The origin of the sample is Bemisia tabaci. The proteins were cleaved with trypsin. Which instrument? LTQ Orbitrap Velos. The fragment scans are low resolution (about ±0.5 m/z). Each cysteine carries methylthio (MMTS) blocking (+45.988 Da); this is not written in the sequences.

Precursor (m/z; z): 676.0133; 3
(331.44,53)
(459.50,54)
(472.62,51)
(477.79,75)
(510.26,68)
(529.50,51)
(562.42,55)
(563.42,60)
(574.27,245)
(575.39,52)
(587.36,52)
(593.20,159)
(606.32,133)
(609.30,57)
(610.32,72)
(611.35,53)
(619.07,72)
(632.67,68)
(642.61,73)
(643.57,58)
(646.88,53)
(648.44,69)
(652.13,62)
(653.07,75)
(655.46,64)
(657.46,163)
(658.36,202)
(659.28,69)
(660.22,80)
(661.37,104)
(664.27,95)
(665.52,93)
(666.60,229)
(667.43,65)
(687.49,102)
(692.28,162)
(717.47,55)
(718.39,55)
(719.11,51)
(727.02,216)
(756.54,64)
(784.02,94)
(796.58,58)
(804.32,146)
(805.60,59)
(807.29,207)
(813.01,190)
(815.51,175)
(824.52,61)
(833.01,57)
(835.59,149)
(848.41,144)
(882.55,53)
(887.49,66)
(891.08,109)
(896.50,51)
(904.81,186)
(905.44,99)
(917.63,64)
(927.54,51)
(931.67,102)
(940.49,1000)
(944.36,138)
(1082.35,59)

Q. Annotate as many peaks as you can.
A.
574.27,y(5)
815.51,y(7)
944.36,y(8)
610.32,y(10)²⁺
717.47,y(12)²⁺
593.20,b(5)
692.28,b(6)
807.29,b(7)
477.79,b(8)²⁺
1082.35,b(9)
606.32,b(10)²⁺
727.02,b(12)²⁺
848.41,b(14)²⁺
904.81,b(15)²⁺
940.49,b(16)²⁺
661.37,b(11)-H2O²⁺
664.27,a(6)
575.39,y(5)+i

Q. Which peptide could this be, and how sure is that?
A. HQEVVVDFQEQLDQLAK (near certain, 99%)

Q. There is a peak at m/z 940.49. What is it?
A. m/z 940.49 is assigned as b(16)²⁺, that is, the first 16 residues (HQEVVVDFQEQLDQLA), charge 2+.